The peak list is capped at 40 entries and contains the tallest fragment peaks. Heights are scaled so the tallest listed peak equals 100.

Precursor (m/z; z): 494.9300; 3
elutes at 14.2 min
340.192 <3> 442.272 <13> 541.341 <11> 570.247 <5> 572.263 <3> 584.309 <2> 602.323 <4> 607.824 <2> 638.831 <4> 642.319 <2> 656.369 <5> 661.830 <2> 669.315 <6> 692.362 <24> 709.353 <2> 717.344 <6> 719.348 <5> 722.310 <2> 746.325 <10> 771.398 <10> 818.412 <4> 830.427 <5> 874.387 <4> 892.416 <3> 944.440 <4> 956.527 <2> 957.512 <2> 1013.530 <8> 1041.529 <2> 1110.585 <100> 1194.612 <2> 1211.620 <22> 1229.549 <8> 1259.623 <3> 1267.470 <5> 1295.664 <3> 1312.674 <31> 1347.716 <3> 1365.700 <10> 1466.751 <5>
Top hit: VATTPGGKDDVPGIR, 99%
Modified residues: none
Molecular formula: C63H107N19O22
Intensity explained: 72%
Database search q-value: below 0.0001
Species: Periconia digitata
Observed mass: 1481.768 Da
Peaks accounted for:
y(4)	442.272
y(5)	541.341
PGGKDD internal	570.247
b(7)	584.309
y(6)	656.369
y(14)++	692.362
y(7)	771.398
y(9)	956.527
y(10)	1013.530
b(11)	1041.529
y(11)	1110.585
y(12)-NH3	1194.612
y(12)	1211.620
y(13)-NH3	1295.664
y(13)	1312.674
y(14)-H2O	1365.700

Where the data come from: The sample under study is from Periconia digitata. Experimental condition: strain: Y3 (CNCM I-4278); material: mycelium. Cleaved with trypsin. MS used: timsTOF Pro.